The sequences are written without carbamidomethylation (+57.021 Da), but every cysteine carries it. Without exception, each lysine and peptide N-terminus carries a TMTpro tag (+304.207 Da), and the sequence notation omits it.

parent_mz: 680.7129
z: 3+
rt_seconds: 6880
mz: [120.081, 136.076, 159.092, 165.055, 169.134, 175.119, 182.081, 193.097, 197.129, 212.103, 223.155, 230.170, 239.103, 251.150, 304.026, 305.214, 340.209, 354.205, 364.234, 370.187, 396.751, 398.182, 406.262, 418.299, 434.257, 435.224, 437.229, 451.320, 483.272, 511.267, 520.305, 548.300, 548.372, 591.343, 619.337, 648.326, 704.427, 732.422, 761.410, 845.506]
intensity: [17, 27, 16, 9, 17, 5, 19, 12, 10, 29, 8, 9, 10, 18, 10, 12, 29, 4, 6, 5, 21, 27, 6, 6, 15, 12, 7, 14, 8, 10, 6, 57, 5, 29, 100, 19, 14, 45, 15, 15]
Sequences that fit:
1. ENALLPNWLHLPVGY, probability 98%
Modifications: only the fixed ones
Chemical formula: C91[13C]7H147N21[15N]2O24
Theoretical neutral mass: 2039.1165 Da
Mass error: +0.2 ppm
Matched intensity: 78%
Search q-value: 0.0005
Organism: Rattus norvegicus
Specificity: one end was not made by the enzyme
What each peak is:
- imm Y, 136.076
- imm W, 159.092
- internal PV-CO, 169.134
- y1, 182.081
- internal PV, 197.129
- internal PN, 212.103
- internal LH-CO, 223.155
- y2, 239.103
- internal LH, 251.150
- tag ion, 305.214
- internal LHL, 364.234
- internal PNW, 398.182
- a1, 406.262
- b1, 434.257
- y4, 435.224
- internal WLH, 437.229
- internal LPNW, 511.267
- a2, 520.305
- b2, 548.300
- a3, 591.343
- b3, 619.337
- internal PNWLH, 648.326
- a4, 704.427
- b4, 732.422
- internal PNWLHL, 761.410
- b5, 845.506

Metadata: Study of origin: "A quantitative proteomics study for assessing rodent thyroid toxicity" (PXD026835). Source species: Rattus norvegicus. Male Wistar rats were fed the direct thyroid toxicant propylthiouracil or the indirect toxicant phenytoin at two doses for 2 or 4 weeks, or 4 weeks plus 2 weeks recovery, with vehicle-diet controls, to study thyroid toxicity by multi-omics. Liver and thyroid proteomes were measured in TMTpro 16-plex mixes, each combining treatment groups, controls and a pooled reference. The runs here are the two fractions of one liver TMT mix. Sample conditions: strain: Wistar (RjHan:WI), male; material: liver; fraction: 2. Protease for the digest: trypsin. Fragmentation: HCD; instrument: Q Exactive HF.